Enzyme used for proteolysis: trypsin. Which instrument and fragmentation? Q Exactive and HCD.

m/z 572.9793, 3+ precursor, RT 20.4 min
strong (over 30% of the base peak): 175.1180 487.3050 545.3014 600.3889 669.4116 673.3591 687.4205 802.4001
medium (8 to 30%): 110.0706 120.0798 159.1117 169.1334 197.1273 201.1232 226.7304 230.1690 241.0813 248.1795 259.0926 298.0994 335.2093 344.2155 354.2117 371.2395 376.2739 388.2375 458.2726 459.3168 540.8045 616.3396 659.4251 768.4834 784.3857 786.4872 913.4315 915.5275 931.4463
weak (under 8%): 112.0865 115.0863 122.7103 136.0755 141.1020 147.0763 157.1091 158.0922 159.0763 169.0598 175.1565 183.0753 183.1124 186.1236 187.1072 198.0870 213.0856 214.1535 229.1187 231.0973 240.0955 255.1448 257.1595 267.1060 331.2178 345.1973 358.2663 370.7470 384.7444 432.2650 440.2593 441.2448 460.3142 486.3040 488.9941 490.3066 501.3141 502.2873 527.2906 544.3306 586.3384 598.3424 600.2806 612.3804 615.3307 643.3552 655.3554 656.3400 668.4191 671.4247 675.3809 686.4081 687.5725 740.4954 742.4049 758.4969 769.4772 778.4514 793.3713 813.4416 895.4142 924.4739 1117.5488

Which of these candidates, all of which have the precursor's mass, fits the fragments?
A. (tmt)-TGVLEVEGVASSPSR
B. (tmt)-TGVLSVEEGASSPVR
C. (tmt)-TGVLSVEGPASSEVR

Select B ((tmt)-TGVLSVEEGASSPVR). b and y ion matches: 6 for A, 17 for B and 11 for C.

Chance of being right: 0.99
Fragment annotation: {"687.4205": "b5", "669.4116": "b5-H2O", "673.3591": "y7", "487.3050": "b3", "600.3889": "b4", "545.3014": "y5", "802.4001": "y8", "175.1180": "y1", "931.4463": "y9", "354.2117": "y3-NH3", "786.4872": "b6", "458.2726": "y4", "371.2395": "y3", "230.1690": "intact tag", "616.3396": "y6", "388.2375": "b2", "915.5275": "b7", "241.0813": "EE-H2O internal", "768.4834": "b6-H2O", "159.1117": "SV-CO internal", "197.1273": "PV internal", "659.4251": "a5", "913.4315": "y9-H2O", "784.3857": "y8-H2O", "259.0926": "EE internal", "201.1232": "LS internal", "169.1334": "PV-CO internal", "758.4969": "a6", "187.1072": "SV internal", "769.4772": "b6-H2O M+1", "331.2178": "b1", "229.1187": "VE internal", "183.1124": "LS-H2O internal", "440.2593": "y4-H2O", "158.0922": "y1-NH3", "112.0865": "imm(R-NH3)", "186.1236": "y3^2", "231.0973": "EE-CO internal", "441.2448": "y4-NH3", "655.3554": "y7-H2O", "1117.5488": "y11", "257.1595": "y2-NH3", "656.3400": "y7-NH3", "527.2906": "y5-H2O", "159.0763": "AS internal", "157.1091": "y1-H2O"}